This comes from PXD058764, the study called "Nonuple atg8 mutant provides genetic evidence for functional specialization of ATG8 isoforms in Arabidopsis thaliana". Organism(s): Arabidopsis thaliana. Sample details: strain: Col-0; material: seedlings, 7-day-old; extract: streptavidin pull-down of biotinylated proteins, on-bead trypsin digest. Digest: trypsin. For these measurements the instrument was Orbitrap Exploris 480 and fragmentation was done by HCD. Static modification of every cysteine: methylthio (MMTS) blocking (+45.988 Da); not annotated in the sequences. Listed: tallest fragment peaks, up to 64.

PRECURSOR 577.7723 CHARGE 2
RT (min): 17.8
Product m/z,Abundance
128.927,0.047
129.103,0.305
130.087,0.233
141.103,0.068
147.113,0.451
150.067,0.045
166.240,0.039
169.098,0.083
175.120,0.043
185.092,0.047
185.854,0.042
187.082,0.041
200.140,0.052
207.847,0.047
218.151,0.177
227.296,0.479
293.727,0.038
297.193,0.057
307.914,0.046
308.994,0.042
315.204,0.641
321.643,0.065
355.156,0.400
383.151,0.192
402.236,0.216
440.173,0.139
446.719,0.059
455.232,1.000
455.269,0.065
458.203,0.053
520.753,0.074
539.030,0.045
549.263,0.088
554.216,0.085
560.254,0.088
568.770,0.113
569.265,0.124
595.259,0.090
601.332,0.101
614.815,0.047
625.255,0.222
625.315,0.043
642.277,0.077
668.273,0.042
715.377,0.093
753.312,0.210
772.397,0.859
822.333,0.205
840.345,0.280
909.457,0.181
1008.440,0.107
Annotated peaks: 147.113 = y1, 218.151 = y2, 315.204 = y3, 402.236 = y4, 601.332 = y6, 715.377 = y7, 772.397 = y8, 909.457 = y9, 455.232 = y9^2, 520.753 = y10^2, 549.263 = y11^2, 383.151 = b4, 440.173 = b5, 554.216 = b6, 625.255 = b7, 753.312 = b8, 840.345 = b9, 1008.440 = b11, 129.103 = y1-18, 130.087 = y1-17, 200.140 = y2-18, 297.193 = y3-18, 446.719 = y9-17^2, 822.333 = b9-18, 355.156 = a4, 568.770 = prec-18^2, 569.265 = prec-17^2, 141.103 = internal PA-28, 169.098 = internal PA, 185.092 = internal SP
Candidates:
* GGMHGNAQSPAK - 99%
Modifications: none; Chemical formula: C46H75N17O16S; Calculated monoisotopic mass: 1153.5298 Da; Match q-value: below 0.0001; Protein match: Peptide methionine sulfoxide reductase A2 (MRSA2, Q9LY15); Protein's organism: Arabidopsis thaliana; Observed mass: 1153.530 Da